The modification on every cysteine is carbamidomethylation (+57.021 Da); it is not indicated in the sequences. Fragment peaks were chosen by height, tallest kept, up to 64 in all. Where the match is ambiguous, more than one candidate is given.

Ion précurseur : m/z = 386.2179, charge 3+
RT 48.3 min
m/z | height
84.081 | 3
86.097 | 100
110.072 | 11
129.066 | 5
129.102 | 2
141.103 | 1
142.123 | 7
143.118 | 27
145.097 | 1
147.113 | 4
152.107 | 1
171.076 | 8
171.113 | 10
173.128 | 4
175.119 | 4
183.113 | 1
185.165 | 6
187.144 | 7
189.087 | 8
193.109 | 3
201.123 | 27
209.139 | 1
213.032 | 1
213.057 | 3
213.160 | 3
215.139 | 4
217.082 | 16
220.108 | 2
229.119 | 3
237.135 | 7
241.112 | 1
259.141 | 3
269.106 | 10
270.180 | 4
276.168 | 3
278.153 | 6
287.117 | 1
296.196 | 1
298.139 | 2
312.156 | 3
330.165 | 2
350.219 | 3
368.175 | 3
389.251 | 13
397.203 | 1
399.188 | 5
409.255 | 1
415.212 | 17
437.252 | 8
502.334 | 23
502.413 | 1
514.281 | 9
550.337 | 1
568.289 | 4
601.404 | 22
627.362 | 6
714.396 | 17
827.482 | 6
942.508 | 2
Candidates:
* ITDLSIVHMK [99%]
Theoretical neutral mass: 1155.6322 Da | Cleavages seen: 8 of 9 | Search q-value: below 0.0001 | Species: Dreissena polymorpha
Peak identities: 147.113 [y1], 278.153 [y2], 415.212 [y3], 514.281 [y4], 627.362 [y5], 714.396 [y6], 827.482 [y7], 942.508 [y8], 215.139 [b2], 330.165 [b3], 129.102 [y1-H2O], 397.203 [y3-H2O], 312.156 [b3-H2O], 187.144 [a2], 173.128 [int LS-CO], 183.113 [int LS-H2O], 185.165 [int IV-CO], 189.087 [int TD-CO], 201.123 [int LS], 209.139 [int VH-CO], 213.160 [int IV], 217.082 [int TD], 229.119 [int DL], 237.135 [int VH], 241.112 [int HM-CO], 269.106 [int HM], 350.219 [int IVH], 368.175 [int VHM], 437.252 [int SIVH], 84.081 [imm(K-NH3)], 86.097 [imm(L/I)], 110.072 [imm(H)]

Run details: organism=Dreissena polymorpha. Protein digestion was performed with trypsin. Instrument of acquisition: Q Exactive.